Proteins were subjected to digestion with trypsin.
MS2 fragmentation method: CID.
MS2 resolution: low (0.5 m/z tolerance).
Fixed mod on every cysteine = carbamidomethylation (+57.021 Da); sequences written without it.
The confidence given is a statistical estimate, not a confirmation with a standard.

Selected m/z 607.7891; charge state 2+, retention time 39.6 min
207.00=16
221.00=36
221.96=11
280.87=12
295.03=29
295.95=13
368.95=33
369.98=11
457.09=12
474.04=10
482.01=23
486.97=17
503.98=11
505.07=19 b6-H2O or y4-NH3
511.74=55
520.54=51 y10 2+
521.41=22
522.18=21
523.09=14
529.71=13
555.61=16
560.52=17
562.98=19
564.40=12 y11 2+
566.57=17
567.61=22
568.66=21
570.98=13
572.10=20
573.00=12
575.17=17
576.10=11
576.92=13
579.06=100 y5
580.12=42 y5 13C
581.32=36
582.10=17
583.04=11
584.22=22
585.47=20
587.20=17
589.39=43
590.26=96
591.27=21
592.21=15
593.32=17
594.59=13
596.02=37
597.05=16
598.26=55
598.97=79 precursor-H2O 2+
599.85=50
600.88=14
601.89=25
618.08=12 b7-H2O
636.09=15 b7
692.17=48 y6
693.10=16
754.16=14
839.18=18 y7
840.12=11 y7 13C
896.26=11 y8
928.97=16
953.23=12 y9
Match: SSSGGFLGDM[+15.9949]IK
P(correct): 0.99
Alternatives: n/a
Modifications: oxidation on M10
Formula: C51H83N13O19S
Mass error: -1.0 ppm
Order taken from the database: G8-K12